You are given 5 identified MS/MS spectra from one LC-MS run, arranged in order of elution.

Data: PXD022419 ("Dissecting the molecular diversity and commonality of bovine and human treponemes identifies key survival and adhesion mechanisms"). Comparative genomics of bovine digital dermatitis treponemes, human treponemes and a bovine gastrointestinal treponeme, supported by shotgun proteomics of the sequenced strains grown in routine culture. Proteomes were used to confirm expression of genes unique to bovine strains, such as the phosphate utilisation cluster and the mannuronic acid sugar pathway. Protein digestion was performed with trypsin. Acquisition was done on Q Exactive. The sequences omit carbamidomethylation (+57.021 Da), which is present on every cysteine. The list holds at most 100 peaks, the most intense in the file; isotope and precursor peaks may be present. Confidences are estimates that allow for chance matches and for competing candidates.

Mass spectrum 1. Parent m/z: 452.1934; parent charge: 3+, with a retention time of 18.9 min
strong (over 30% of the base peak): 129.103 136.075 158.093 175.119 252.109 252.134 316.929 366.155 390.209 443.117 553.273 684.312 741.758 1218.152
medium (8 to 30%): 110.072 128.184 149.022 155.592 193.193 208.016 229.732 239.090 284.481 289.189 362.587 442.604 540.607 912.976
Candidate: NHNM[Oxidation]SAMYSQR
Match confidence: 0.95
Elemental formula: C53H83N19O19S2 | Calculated monoisotopic mass: 1353.5554 Da | Error: +2.2 ppm | Share of listed intensity explained: 49%
Ions assigned:
- 175.12: y1
- 390.21: y3
- 553.27: y4
- 684.31: y5
- 252.11: b2
- 366.16: b3
- 158.09: y1-NH3
- 110.07: imm(H)
- 136.08: imm(Y)

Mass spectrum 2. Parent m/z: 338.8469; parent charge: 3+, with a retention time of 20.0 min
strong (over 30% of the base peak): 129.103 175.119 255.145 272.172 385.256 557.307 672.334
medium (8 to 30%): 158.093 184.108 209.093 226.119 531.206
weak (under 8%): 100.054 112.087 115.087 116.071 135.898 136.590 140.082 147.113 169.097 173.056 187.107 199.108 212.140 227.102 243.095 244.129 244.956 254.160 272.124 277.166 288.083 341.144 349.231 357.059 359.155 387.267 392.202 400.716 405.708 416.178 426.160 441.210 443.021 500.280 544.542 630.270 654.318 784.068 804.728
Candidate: VDKDGDIPR
Match confidence: 0.99
Elemental formula: C42H71N13O16 | Calculated monoisotopic mass: 1013.5142 Da | Error: +4.6 ppm | Share of listed intensity explained: 61%
Ions assigned:
- 175.12: y1
- 272.17: y2
- 136.59: y2^2
- 385.26: y3
- 500.28: y4
- 557.31: y5
- 672.33: y6
- 400.72: y7^2
- 630.27: b6
- 158.09: y1-NH3
- 254.16: y2-H2O
- 255.15: y2-NH3
- 654.32: y6-H2O
- 392.20: y7-NH3^2
- 187.11: a2
- 173.06: int DG
- 244.13: int DK
- 288.08: int DGD
- 359.16: int DKD
- 416.18: int DKDG
- 112.09: imm(R-NH3)

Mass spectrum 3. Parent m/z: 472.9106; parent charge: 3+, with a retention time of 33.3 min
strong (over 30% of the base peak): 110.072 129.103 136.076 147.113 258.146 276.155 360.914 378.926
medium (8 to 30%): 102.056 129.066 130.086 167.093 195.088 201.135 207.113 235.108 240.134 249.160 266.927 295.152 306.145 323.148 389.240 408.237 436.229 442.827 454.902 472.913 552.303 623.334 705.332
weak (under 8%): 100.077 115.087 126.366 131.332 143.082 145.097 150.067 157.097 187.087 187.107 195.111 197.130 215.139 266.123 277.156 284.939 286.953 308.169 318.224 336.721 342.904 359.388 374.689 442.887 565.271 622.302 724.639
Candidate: GAGHLEGTAAYIEK
Match confidence: 0.99
Elemental formula: C62H97N17O21 | Calculated monoisotopic mass: 1415.7045 Da | Error: +3.9 ppm | Share of listed intensity explained: 66%
Ions assigned:
- 147.11: y1
- 276.16: y2
- 389.24: y3
- 552.30: y4
- 623.33: y5
- 129.07: b2
- 323.15: b4
- 436.23: b5
- 565.27: b6
- 622.30: b7
- 129.10: y1-H2O
- 130.09: y1-NH3
- 258.15: y2-H2O
- 705.33: b8-H2O
- 295.15: a4
- 408.24: a5
- 115.09: int AA-CO
- 143.08: int AA
- 167.09: int GH-CO
- 195.09: int GH
- 207.11: int AY-CO
- 235.11: int AY
- 249.16: int YI-CO
- 266.12: int AGH
- 277.16: int YI
- 306.15: int AAY
- 308.17: int GHL
- 102.06: imm(E)
- 110.07: imm(H)
- 136.08: imm(Y)

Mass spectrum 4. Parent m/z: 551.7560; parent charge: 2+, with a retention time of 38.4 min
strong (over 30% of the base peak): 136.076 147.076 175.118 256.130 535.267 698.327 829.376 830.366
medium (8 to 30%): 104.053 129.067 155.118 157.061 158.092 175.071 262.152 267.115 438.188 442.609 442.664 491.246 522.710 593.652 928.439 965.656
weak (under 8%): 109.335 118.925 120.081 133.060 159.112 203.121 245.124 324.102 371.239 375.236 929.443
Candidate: SSVMYCISR
Match confidence: 0.99
Elemental formula: C45H75N13O15S2 | Calculated monoisotopic mass: 1101.4947 Da | Error: +2.5 ppm | Share of listed intensity explained: 71%
Ions assigned:
- 175.12: y1
- 262.15: y2
- 375.24: y3
- 535.27: y4
- 698.33: y5
- 829.38: y6
- 928.44: y7
- 175.07: b2
- 158.09: y1-NH3
- 245.12: y2-NH3
- 157.06: b2-H2O
- 256.13: b3-H2O
- 147.08: a2
- 324.10: int YC
- 104.05: imm(M)
- 136.08: imm(Y)
- 929.44: y7 iso1

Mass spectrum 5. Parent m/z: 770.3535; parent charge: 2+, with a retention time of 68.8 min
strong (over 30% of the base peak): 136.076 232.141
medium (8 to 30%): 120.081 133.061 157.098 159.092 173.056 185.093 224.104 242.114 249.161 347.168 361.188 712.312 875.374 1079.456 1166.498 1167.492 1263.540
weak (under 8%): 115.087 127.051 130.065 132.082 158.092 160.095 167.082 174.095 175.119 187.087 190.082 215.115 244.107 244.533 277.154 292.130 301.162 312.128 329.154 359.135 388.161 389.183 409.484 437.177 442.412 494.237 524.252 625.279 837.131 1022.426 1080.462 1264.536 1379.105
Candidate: YLPSGFYSMFN[Deamidated]GR
Match confidence: 0.99
Elemental formula: C72H98N16O20S | Calculated monoisotopic mass: 1538.6864 Da | Error: +3.9 ppm | Share of listed intensity explained: 82%
Ions assigned:
- 175.12: y1
- 232.14: y2
- 347.17: y3
- 494.24: y4
- 625.28: y5
- 712.31: y6
- 875.37: y7
- 1022.43: y8
- 1079.46: y9
- 1166.50: y10
- 1263.54: y11
- 277.15: b2
- 158.09: y1-NH3
- 215.12: y2-NH3
- 249.16: a2
- 157.10: int PS-CO
- 167.08: int PS-H2O
- 173.06: int N[Deamidated]G
- 185.09: int PS
- 224.10: int PSG-H2O
- 242.11: int PSG
- 292.13: int SGF
- 389.18: int PSGF
- 120.08: imm(F)
- 136.08: imm(Y)
- 1080.46: y9 iso1
- 1167.49: y10 iso1
- 1264.54: y11 iso1